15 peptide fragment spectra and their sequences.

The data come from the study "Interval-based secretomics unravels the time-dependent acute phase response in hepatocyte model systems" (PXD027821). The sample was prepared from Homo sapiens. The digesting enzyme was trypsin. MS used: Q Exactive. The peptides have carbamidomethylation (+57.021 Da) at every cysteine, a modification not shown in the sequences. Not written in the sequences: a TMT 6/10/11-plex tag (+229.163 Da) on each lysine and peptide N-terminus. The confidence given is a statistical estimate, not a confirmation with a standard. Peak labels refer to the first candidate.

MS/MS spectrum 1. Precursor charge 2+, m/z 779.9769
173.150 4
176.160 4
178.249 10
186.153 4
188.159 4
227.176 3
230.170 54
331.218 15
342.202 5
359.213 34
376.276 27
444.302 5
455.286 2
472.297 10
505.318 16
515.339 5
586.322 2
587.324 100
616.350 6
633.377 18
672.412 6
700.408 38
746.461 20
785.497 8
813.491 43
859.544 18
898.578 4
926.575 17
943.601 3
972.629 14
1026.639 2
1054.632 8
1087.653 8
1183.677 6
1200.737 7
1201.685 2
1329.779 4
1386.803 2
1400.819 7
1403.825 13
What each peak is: y1+ (376.276), y2+ (505.318), y3+ (633.377), y4+ (746.461), y5+ (859.544), y6+ (972.629), y7+ (1087.653), y8+ (1200.737), b1+ (359.213), b2+ (472.297), b3+ (587.324), b4+ (700.408), b5+ (813.491), b6+ (926.575), b7+ (1054.632), b8+ (1183.677), y3-NH3+ (616.350), a1+ (331.218), a2+ (444.302), a4+ (672.412), a5+ (785.497), a6+ (898.578), a7+ (1026.639), internal IL (227.176), internal LDI (342.202), internal LDIL (455.286), cleaved tag (230.170)
Call: ELDILLQEK (confidence 99%)
Calculated mass: 1557.9384 Da
Cleavages seen: 8 of 8
Protein: ATP-dependent DNA/RNA helicase DHX36 (DHX36, Q9H2U1)

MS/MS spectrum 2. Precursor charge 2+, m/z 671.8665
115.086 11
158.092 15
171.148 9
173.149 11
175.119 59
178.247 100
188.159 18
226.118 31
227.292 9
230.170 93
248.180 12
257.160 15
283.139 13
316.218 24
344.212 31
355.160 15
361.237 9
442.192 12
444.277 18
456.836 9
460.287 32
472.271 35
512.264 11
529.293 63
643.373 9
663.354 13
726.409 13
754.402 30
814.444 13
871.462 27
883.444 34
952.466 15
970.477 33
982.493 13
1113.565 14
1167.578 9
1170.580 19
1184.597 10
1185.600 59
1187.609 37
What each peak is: y1+ (175.119), y4+ (460.287), y7+ (814.444), y8+ (871.462), b1+ (344.212), b2+ (472.271), b3+ (529.293), b5+ (754.402), b6+ (883.444), b7+ (970.477), y1-NH3+ (158.092), y2-NH3+ (257.160), y9-NH3+ (982.493), b3-NH3+ (512.264), b7-H2O+ (952.466), a1+ (316.218), a2+ (444.277), a5+ (726.409), prec-NH3++ (663.354), internal PQ (226.118), internal QGP (283.139), internal PQE (355.160), internal PQES (442.192), cleaved tag (230.170)
Call: NQGPQESVVR (confidence 99%)
Calculated mass: 1341.7204 Da
Cleavages seen: 7 of 9
Protein: Periplakin (PPL, O60437)

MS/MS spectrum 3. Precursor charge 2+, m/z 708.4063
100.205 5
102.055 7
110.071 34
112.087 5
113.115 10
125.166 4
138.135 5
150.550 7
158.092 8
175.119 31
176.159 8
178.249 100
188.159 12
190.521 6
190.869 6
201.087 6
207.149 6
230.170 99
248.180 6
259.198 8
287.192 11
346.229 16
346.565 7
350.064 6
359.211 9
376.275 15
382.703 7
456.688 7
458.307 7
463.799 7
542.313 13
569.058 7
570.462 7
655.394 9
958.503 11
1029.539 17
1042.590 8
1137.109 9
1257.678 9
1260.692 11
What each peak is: y1+ (175.119), y4+ (458.307), y10+ (1042.590), b1+ (287.192), b4+ (542.313), b5+ (655.394), b8+ (958.503), b9+ (1029.539), y1-NH3+ (158.092), a1+ (259.198), a2+ (346.229), imm E (102.055), imm R-NH3 (112.087), cleaved tag (230.170)
Call: GSPALSSEALVR (confidence 99%)
Calculated mass: 1414.7983 Da
Cleavages seen: 7 of 11

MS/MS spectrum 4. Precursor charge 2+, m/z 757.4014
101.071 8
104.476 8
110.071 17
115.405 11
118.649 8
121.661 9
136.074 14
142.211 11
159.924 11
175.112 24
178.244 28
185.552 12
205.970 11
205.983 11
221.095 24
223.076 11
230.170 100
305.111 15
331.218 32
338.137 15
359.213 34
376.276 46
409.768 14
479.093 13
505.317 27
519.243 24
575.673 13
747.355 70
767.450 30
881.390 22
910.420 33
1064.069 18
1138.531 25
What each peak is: y1+ (376.276), y2+ (505.317), y4+ (767.450), b1+ (359.213), b2+ (519.243), b4+ (747.355), b5+ (910.420), b7+ (1138.531), a1+ (331.218), imm Y (136.074), cleaved tag (230.170)
Call: ECIDYVEK (confidence 99%)
Calculated mass: 1512.7900 Da
Cleavages seen: 6 of 7
Protein: RalA-binding protein 1 (RALBP1, Q15311)

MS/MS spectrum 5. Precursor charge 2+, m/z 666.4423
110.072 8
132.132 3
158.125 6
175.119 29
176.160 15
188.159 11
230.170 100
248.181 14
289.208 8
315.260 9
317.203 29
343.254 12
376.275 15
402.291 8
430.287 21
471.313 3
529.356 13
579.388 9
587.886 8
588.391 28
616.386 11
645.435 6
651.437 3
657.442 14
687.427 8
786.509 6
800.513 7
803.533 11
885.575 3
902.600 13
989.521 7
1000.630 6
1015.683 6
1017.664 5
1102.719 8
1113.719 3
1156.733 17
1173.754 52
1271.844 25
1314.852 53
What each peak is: y1+ (175.119), y5+ (803.533), y6+ (902.600), y7+ (1015.683), b1+ (317.203), b2+ (430.287), b3+ (529.356), b4+ (616.386), b5+ (687.427), b6+ (800.513), b7++ (579.388), y5-NH3+ (786.509), y6-NH3+ (885.575), a1+ (289.208), a2+ (402.291), a4+ (588.391), prec-H2O++ (657.442), cleaved tag (230.170)
Call: SIVSALKR (confidence 99%)
Calculated mass: 1330.8702 Da
Cleavages seen: 7 of 7
Protein: Complement C5 (C5, P01031)

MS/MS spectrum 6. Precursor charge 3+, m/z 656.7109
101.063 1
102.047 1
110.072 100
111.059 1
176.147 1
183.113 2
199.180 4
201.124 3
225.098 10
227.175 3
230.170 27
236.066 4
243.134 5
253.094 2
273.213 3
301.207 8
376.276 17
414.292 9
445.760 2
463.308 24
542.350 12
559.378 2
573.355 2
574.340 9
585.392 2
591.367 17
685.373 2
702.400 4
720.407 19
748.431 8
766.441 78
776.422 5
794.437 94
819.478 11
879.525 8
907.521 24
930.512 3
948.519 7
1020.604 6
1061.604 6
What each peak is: y1+ (376.276), y2+ (463.308), y3+ (591.367), y4+ (720.407), y5+ (819.478), y6+ (948.519), y7+ (1061.604), b1+ (301.207), b2+ (414.292), b3+ (542.350), b5+ (794.437), b6+ (907.521), b7+ (1020.604), y3-H2O+ (573.355), y3-NH3+ (574.340), y4-H2O+ (702.400), y6-H2O+ (930.512), b5-H2O+ (776.422), a1+ (273.213), a5+ (766.441), a6+ (879.525), internal LL-CO (199.180), internal DH-CO (225.098), internal LL (227.175), internal LE (243.134), internal DH (253.094), imm H (110.072), cleaved tag (230.170)
Call: AIQDHLLEVEQSK (confidence 99%)
Calculated mass: 1967.1093 Da
Cleavages seen: 11 of 12
Protein: Nucleoprotein TPR (TPR, P12270)

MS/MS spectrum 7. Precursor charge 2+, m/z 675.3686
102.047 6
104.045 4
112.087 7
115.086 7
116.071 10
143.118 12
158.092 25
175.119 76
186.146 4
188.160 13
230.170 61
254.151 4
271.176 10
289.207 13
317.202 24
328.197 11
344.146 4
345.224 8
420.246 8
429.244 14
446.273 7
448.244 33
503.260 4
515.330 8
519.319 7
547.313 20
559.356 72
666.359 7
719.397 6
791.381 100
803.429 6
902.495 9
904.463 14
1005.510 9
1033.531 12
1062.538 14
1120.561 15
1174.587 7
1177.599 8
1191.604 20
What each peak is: y1+ (175.119), y3+ (345.224), y4+ (446.273), y5+ (559.356), y7+ (803.429), y8+ (902.495), y9+ (1033.531), b1+ (317.202), b2+ (448.244), b3+ (547.313), b5+ (791.381), b6+ (904.463), b7+ (1005.510), b8+ (1062.538), y1-NH3+ (158.092), y2-NH3+ (271.176), y3-NH3+ (328.197), y4-NH3+ (429.244), a1+ (289.207), a2+ (420.246), a3+ (519.319), prec-H2O++ (666.359), internal VED (344.146), imm R-NH3 (112.087), cleaved tag (230.170)
Call: SMVEDITGLR (confidence 99%)
Calculated mass: 1348.7223 Da
Cleavages seen: 8 of 9
Protein: Desmoplakin (DSP, P15924)

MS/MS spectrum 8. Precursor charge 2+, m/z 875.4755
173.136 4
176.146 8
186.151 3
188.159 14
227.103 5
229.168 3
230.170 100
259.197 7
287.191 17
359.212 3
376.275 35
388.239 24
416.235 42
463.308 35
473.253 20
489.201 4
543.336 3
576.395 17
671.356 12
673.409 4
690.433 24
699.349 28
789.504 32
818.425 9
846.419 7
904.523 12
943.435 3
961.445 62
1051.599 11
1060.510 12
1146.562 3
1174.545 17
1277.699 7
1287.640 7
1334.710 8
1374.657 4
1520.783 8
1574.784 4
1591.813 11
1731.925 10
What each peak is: y1+ (376.275), y2+ (463.308), y3+ (576.395), y4+ (690.433), y5+ (789.504), y6+ (904.523), y7+ (1051.599), y9+ (1277.699), y10+ (1334.710), b1+ (287.191), b2+ (416.235), b3+ (473.253), b5+ (699.349), b6+ (846.419), b7+ (961.445), b8+ (1060.510), b9+ (1174.545), b10+ (1287.640), b11+ (1374.657), y4-NH3+ (673.409), b7-H2O+ (943.435), a1+ (259.197), a2+ (388.239), a5+ (671.356), a6+ (818.425), a9+ (1146.562), internal PE (227.103), internal PEFD (489.201), cleaved tag (230.170)
Call: GEGPEFDVNLSK (confidence 99%)
Calculated mass: 1748.9351 Da
Cleavages seen: 10 of 11
Protein: Neuroblast differentiation-associated protein AHNAK (AHNAK, Q09666)

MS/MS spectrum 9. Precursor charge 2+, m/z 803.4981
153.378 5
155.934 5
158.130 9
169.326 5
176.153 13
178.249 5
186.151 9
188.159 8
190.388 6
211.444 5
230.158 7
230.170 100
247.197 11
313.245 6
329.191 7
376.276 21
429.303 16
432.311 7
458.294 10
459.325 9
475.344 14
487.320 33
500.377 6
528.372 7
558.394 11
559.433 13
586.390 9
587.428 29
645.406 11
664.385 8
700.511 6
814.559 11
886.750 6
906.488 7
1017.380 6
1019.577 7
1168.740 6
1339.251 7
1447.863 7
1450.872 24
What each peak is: y1+ (376.276), y4+ (664.385), y6+ (906.488), y7+ (1019.577), b1+ (587.428), b2+ (700.511), b3+ (814.559), a1+ (559.433), cleaved tag (230.170)
Call: KINQNSSK (confidence 95%)
Calculated mass: 1604.9818 Da
Cleavages seen: 5 of 7
Protein: tRNA (guanine(6)-N(2))-methyltransferase THUMP3 (THUMPD3, Q9BV44)

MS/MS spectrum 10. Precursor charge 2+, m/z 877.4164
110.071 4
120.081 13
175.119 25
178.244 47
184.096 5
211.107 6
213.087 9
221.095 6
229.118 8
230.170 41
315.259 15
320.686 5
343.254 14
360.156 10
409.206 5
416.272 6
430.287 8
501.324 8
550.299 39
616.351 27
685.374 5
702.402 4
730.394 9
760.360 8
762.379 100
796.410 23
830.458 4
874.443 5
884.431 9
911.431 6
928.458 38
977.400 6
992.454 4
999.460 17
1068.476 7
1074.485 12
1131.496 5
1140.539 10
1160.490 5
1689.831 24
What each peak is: y1+ (175.119), y4+ (550.299), y6+ (762.379), b1+ (343.254), b2+ (430.287), b3+ (501.324), b4+ (616.351), b5+ (730.394), b7+ (992.454), y9-CH4SO+ (1074.485), b7-CH4SO+ (928.458), b9-CH4SO+ (1140.539), a1+ (315.259), a5+ (702.402), internal VE-H2O (211.107), internal DP (213.087), internal VE (229.118), internal PDF (360.156), imm F (120.081), cleaved tag (230.170)
Call: LSADNM(+15.99)DPDFVER (confidence 99%)
Calculated mass: 1752.8192 Da
Cleavages seen: 8 of 12
Protein: Sorting nexin-4 (SNX4, O95219)

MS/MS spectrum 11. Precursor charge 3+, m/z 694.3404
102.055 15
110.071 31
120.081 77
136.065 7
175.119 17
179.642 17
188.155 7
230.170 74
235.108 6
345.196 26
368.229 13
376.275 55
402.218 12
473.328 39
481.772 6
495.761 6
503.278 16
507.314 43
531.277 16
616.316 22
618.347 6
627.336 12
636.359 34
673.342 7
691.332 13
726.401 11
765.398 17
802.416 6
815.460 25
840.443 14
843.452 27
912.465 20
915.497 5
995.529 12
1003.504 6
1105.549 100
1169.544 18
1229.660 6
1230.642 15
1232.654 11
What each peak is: y1+ (376.275), y2+ (507.314), y3+ (636.359), y4+ (765.398), y5+ (912.465), b8+ (1169.544), y3-H2O+ (618.347), b6-CH4SO+ (843.452), b8-CH4SO+ (1105.549), imm E (102.055), imm F (120.081), cleaved tag (230.170)
Call: RM(+15.99)TGSEFDFEEMK (confidence 90%)
Calculated mass: 2080.0011 Da
Cleavages seen: 5 of 12
Protein: Rab GDP dissociation inhibitor beta (GDI2, P50395)

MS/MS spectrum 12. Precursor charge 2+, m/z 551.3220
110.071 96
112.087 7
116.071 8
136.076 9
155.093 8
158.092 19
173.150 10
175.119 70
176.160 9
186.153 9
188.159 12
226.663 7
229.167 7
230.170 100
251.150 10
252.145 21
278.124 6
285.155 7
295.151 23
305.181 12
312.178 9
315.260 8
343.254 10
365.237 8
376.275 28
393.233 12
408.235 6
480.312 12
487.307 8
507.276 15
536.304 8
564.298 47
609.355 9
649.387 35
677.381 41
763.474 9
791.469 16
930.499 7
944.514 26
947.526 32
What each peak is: y1+ (175.119), y2+ (312.178), b1+ (393.233), b2+ (507.276), b3+ (564.298), b4+ (677.381), y1-NH3+ (158.092), y2-NH3+ (295.151), y3-NH3+ (408.235), a1+ (365.237), a3+ (536.304), a4+ (649.387), internal IH (251.150), internal NGL (285.155), imm H (110.071), imm R-NH3 (112.087), imm Y (136.076), cleaved tag (230.170)
Call: YNGLIHR (confidence 99%)
Calculated mass: 1100.6294 Da
Cleavages seen: 6 of 6
Protein: Large ribosomal subunit protein eL28 (RPL28, P46779)

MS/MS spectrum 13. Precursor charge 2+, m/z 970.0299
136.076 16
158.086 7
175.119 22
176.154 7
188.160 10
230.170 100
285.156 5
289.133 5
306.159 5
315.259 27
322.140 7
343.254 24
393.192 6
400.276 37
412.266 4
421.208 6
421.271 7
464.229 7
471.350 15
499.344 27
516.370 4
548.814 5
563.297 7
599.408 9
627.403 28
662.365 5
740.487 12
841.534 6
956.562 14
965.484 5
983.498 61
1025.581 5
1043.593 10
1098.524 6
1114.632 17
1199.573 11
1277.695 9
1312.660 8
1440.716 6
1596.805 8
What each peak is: y1+ (175.119), y2+ (306.159), y3+ (393.192), y4+ (464.229), y5+ (563.297), y6+ (662.365), y9+ (983.498), y10+ (1098.524), y11+ (1199.573), y12+ (1312.660), y13+ (1440.716), y15+ (1596.805), b1+ (343.254), b2+ (400.276), b3+ (499.344), b4+ (627.403), b5+ (740.487), b6+ (841.534), b7+ (956.562), b8+ (1043.593), b9+ (1114.632), b10+ (1277.695), y2-NH3+ (289.133), y9-H2O+ (965.484), b8-H2O+ (1025.581), a1+ (315.259), a3+ (471.350), a4+ (599.408), internal GVQ (285.156), internal SAY (322.140), internal SAYV (421.208), imm Y (136.076), cleaved tag (230.170)
Call: IGVQLTDSAYVVASMR (confidence 99%)
Calculated mass: 1938.0447 Da
Cleavages seen: 15 of 15
Protein: Phosphoenolpyruvate carboxykinase [GTP], mitochondrial (PCK2, Q16822)

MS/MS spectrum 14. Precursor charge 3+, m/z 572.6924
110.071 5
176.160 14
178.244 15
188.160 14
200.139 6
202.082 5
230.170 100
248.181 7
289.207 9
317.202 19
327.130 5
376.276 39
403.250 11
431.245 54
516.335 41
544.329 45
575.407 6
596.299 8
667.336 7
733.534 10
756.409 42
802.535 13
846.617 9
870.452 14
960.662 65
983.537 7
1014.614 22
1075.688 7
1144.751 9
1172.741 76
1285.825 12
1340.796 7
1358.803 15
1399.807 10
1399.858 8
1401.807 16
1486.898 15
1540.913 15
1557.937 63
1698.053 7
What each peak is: y1+ (376.276), y2+ (733.534), y3+ (846.617), y4+ (960.662), y5+ (1075.688), y6+ (1172.741), y7+ (1285.825), y8+ (1399.858), b1+ (317.202), b2+ (431.245), b3+ (544.329), b5+ (756.409), b6+ (870.452), b7+ (983.537), b8+ (1340.796), a1+ (289.207), a2+ (403.250), a3+ (516.335), internal PDN (327.130), cleaved tag (230.170)
Call: SNLPDNLKK (confidence 99%)
Calculated mass: 1715.0550 Da
Cleavages seen: 8 of 8
Protein: Cytoplasmic dynein 1 heavy chain 1 (DYNC1H1, Q14204)

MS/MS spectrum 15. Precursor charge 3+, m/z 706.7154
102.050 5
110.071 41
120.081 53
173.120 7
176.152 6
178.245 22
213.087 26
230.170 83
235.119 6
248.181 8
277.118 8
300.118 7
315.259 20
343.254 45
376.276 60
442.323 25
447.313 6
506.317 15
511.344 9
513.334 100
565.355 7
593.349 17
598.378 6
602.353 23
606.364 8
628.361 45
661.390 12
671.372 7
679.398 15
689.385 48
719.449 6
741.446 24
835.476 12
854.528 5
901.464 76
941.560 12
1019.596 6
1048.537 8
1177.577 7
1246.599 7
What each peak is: y1+ (376.276), y2+ (513.334), y3+ (628.361), y4+ (741.446), y5+ (854.528), y6+ (941.560), b1+ (343.254), b2+ (442.323), b3+ (602.353), b4+ (689.385), b6+ (901.464), b7+ (1048.537), b8+ (1177.577), b4-H2O+ (671.372), b9-H2O+ (1246.599), a1+ (315.259), a4+ (661.390), internal PD (213.087), internal FE (277.118), internal SPD (300.118), imm H (110.071), imm F (120.081), cleaved tag (230.170)
Call: LVCSPDFESLLDHK (confidence 99%)
Calculated mass: 2117.1233 Da
Cleavages seen: 12 of 13
Protein: DNA-directed RNA polymerase III subunit RPC4 (POLR3D, P05423)